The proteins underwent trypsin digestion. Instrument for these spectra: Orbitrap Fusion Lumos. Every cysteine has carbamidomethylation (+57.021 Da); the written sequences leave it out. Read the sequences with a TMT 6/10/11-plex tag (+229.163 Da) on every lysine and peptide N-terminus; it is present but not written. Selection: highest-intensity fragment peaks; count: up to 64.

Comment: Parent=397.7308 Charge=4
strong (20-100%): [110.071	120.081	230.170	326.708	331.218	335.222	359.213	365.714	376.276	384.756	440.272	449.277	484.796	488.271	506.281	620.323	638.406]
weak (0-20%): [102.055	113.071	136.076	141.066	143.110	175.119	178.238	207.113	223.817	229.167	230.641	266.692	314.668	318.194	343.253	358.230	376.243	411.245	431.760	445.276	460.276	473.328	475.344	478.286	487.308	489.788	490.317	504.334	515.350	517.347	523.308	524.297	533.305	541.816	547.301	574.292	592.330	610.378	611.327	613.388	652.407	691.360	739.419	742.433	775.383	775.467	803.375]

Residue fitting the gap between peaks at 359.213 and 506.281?
Subtraction gives 147.068, which matches the residue mass of phenylalanine (F) (147.068).

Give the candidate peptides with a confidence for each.
  EFNAEVHRK: 0.99

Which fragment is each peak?
376.276 y1, 266.692 y2(2+), 335.222 y3(2+), 223.817 y3(3+), 384.756 y4(2+), 449.277 y5(2+), 484.796 y6(2+), 541.816 y7(2+), 359.213 b1, 506.281 b2, 620.323 b3, 691.360 b4, 515.350 y2-NH3, 652.407 y3-NH3, 326.708 y3-NH3(2+), 376.243 y4-NH3(2+), 440.272 y5-H2O(2+), 533.305 y7-NH3(2+), 488.271 b2-H2O, 803.375 b5-NH3, 331.218 a1, 478.286 a2, 592.330 a3, 102.055 imm(E), 110.071 imm(H), 120.081 imm(F), 230.170 cleaved tag

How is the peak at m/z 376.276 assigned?
The peak at m/z 376.276 comes from y1, that is, the last residue (K), charge 1+.

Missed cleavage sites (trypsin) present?
Uncut after R8; total 1.

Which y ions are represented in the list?
y1, y2, y3, y4, y5, y6 and y7.

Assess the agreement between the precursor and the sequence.
Calc. m/z 397.7306, error +0.4 ppm.